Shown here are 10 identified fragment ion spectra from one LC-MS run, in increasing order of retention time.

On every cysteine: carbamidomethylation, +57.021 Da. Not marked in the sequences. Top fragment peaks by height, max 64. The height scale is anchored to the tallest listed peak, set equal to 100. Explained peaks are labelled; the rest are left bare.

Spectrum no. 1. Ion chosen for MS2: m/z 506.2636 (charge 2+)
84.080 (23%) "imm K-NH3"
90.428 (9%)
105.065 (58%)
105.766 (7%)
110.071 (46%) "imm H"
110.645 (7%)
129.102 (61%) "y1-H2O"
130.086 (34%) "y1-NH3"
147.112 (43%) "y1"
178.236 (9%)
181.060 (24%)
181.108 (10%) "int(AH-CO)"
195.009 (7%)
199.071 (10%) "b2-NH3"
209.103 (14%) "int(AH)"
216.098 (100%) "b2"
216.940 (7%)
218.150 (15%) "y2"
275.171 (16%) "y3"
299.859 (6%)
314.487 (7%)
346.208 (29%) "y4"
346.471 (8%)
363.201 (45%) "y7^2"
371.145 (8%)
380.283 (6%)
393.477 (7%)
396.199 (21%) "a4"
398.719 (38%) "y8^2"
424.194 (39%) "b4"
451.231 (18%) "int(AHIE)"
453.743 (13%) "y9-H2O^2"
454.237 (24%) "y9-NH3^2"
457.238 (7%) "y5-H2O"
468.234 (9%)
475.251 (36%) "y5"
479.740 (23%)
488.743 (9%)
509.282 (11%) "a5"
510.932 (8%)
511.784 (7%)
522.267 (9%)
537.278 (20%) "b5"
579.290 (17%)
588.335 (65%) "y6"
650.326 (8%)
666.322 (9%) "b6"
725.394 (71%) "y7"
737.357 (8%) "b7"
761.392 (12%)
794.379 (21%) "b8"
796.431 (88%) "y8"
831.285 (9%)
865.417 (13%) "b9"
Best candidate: SQAHIEAGAK
Probability correct: 99%

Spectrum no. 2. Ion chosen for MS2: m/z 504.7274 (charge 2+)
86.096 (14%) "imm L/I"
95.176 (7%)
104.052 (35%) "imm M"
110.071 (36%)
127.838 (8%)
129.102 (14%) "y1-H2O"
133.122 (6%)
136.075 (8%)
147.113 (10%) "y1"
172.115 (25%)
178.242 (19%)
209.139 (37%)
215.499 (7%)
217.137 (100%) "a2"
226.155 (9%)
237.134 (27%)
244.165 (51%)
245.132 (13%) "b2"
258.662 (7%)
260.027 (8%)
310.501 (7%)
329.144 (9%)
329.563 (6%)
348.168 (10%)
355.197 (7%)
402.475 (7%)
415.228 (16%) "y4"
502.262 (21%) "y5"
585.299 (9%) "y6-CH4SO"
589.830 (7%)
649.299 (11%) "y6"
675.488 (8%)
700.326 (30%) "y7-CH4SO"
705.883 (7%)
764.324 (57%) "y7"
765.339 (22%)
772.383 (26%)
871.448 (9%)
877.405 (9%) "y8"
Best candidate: MIDM(ox)SPNGK
Probability correct: 99%

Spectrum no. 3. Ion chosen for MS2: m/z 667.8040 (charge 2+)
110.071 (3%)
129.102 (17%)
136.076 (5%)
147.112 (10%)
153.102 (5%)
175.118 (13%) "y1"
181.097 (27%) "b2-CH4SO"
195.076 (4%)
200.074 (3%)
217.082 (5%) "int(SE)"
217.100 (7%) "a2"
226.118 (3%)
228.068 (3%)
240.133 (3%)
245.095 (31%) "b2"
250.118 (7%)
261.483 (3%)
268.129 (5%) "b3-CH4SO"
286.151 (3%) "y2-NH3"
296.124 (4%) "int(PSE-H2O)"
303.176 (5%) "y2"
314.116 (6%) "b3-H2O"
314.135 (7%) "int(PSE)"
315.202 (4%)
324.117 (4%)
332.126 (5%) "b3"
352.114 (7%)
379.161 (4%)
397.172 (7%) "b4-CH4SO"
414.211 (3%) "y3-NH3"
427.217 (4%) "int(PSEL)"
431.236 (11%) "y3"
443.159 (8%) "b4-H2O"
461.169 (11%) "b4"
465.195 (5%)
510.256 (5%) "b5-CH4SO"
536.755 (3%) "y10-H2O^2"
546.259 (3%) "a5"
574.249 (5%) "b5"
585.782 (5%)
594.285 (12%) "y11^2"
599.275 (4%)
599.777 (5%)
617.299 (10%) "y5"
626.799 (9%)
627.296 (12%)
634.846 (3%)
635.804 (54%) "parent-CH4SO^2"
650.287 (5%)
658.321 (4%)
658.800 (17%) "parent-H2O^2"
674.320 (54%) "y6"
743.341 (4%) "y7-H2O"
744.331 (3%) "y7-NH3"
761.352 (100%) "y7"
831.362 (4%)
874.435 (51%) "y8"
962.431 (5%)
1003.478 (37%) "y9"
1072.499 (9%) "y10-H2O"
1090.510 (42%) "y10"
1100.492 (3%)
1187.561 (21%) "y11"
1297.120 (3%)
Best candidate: M(ox)PSELSGGEQQR
Probability correct: 99%

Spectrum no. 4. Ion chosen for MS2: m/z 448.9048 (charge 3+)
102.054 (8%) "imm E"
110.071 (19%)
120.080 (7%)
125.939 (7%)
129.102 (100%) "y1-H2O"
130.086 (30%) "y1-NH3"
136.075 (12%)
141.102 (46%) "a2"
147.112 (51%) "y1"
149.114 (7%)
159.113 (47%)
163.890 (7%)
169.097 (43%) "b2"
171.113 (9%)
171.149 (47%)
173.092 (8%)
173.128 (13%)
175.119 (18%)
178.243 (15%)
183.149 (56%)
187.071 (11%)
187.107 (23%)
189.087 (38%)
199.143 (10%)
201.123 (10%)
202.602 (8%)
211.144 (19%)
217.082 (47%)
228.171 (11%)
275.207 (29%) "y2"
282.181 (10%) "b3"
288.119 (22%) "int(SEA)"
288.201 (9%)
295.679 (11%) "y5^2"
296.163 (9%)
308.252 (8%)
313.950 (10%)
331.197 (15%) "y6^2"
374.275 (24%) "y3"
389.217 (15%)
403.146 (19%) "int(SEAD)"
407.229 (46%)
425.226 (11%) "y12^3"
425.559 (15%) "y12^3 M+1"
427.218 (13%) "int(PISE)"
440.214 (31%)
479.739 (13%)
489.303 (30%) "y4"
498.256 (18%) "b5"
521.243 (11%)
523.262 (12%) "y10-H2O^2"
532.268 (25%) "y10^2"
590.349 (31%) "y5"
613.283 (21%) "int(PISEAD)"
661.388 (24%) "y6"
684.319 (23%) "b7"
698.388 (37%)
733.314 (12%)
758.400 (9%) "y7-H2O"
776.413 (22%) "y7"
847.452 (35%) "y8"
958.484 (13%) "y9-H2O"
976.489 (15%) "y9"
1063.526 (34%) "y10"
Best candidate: APISEADATDVKK
Probability correct: 99%

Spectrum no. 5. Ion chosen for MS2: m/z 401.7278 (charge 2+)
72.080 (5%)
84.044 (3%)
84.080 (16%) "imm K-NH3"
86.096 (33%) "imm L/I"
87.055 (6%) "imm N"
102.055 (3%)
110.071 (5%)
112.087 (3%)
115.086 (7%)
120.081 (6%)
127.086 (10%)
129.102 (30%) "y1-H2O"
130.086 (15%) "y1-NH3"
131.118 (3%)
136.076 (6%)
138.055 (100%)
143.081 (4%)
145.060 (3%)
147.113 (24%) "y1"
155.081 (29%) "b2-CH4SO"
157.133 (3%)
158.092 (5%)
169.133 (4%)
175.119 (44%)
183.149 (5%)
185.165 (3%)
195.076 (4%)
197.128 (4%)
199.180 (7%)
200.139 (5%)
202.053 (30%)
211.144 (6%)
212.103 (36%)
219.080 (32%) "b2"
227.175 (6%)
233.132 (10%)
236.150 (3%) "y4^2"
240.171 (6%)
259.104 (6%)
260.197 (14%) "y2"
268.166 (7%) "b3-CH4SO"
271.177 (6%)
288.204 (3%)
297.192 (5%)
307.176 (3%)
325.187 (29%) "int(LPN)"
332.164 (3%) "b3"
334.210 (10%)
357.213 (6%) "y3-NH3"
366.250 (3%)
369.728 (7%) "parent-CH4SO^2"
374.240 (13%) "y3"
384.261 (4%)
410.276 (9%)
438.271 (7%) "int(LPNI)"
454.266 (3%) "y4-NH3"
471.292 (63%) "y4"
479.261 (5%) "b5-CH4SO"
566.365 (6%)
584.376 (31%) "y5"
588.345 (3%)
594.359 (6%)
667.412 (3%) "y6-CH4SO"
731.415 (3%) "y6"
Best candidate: AM(ox)LPNIK
Probability correct: 99%

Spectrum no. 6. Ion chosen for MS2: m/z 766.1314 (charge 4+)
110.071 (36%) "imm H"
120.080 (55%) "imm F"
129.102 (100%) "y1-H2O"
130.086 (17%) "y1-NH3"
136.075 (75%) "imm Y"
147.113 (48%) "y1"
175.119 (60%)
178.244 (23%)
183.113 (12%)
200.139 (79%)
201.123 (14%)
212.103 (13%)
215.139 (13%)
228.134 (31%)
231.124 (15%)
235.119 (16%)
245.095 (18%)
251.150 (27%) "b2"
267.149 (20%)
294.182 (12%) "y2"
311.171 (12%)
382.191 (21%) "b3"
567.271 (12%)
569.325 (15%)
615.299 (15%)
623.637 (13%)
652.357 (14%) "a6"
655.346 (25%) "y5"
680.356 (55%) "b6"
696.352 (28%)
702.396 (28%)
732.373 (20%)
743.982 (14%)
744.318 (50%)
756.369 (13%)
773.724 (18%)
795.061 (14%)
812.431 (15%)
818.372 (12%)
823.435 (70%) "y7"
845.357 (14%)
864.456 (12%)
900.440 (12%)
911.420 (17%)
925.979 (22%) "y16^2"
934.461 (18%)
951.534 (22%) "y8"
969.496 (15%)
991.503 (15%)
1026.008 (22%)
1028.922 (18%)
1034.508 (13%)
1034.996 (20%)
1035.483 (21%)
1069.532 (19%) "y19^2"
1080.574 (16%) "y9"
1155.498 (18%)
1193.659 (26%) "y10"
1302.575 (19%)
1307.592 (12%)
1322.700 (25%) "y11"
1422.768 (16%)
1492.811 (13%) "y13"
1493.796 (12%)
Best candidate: IHMLGQPM(ox)ASETQEAVELEKPAPYTFK
Probability correct: 98%

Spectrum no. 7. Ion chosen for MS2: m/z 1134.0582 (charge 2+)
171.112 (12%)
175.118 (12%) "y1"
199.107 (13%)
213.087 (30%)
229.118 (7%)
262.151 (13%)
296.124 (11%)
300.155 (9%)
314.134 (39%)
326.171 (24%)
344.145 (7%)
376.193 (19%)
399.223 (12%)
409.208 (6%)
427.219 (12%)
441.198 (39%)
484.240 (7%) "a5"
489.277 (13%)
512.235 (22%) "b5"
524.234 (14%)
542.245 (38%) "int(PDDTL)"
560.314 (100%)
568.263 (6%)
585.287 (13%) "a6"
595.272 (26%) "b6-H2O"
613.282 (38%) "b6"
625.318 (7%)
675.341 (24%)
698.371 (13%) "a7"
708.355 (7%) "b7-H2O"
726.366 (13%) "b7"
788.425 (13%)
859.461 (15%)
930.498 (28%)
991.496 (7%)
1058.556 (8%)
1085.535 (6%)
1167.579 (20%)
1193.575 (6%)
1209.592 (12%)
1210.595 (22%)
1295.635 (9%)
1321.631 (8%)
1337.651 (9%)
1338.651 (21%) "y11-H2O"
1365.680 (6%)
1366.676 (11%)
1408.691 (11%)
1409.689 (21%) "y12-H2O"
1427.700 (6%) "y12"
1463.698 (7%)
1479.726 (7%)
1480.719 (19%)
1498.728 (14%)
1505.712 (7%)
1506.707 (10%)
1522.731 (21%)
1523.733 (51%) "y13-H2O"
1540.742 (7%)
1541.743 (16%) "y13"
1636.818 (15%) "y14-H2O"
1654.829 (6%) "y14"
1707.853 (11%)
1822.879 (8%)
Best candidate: LAPDDTLNAALM(ox)KLQHNDDR
Probability correct: 90%

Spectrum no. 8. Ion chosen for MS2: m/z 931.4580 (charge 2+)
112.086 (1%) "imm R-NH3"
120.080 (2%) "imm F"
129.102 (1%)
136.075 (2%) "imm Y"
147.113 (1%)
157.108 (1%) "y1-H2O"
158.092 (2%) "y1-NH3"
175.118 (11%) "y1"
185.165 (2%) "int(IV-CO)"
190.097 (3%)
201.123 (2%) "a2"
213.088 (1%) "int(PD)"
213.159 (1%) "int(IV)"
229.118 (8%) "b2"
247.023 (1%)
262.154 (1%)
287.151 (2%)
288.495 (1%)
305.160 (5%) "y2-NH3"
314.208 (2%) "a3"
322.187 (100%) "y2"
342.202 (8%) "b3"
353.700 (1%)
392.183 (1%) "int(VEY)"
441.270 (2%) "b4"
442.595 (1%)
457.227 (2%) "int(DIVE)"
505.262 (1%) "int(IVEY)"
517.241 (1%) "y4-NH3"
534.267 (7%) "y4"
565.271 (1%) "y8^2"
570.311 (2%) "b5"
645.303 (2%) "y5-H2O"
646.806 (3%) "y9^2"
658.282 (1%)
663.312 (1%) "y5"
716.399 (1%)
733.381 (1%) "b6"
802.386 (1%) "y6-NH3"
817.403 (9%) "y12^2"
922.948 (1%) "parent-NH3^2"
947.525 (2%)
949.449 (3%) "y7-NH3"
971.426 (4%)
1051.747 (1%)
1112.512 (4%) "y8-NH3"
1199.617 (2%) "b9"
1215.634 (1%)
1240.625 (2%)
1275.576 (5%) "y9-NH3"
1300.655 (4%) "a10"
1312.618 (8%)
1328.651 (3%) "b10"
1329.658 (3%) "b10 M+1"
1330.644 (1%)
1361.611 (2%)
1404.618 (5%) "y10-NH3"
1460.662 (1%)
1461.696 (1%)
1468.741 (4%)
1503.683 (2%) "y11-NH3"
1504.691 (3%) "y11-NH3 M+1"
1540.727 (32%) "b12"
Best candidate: LDIVEYYFREPDFR
Probability correct: 99%

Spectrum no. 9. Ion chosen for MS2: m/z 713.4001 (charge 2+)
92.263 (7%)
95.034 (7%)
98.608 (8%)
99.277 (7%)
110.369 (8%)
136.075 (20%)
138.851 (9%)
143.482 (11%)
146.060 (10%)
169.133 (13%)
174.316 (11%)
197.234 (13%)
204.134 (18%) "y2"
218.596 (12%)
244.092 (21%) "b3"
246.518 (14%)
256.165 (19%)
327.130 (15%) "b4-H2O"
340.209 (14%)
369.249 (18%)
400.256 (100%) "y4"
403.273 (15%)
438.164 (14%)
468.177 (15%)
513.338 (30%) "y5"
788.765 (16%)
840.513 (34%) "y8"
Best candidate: DGATQIDIVLPVGK
Probability correct: 90%

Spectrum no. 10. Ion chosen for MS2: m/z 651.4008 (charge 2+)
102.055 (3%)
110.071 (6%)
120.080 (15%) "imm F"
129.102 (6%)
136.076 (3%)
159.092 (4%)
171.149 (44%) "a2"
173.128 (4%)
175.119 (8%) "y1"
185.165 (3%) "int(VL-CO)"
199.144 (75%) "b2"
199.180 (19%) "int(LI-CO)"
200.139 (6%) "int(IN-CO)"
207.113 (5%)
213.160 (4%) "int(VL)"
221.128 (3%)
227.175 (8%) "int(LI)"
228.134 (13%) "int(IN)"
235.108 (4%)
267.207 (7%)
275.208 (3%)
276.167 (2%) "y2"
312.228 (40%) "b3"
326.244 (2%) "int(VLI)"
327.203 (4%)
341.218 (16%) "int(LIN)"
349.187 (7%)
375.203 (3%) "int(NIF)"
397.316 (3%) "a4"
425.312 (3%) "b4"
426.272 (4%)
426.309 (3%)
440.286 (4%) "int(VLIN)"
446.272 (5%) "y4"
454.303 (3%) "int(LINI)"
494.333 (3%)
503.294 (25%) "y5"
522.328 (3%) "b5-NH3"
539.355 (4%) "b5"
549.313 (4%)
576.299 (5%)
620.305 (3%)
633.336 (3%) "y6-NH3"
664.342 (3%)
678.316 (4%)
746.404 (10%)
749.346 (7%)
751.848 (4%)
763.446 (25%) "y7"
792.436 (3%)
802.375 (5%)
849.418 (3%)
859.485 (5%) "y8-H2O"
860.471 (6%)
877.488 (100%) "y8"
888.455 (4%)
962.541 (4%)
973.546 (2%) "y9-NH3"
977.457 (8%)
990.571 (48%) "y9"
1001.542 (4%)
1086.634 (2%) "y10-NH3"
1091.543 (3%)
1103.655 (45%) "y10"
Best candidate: VVLINIFGGITR
Probability correct: 99%

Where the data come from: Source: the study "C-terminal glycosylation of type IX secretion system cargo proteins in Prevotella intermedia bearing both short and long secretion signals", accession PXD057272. This sample is of Prevotella intermedia ATCC 25611 = DSM 20706 origin. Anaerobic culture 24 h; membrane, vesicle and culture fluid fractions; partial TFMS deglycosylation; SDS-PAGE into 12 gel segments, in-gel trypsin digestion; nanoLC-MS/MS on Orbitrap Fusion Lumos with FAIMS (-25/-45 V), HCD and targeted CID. Sample details: strain: ATCC 25611; medium: brain-heart infusion and tryptic soy broth with hemin, vitamin K and cysteine; time: 24 h growth. The protein sample was treated with trypsin for digestion. Instrument of acquisition: Orbitrap Fusion Lumos.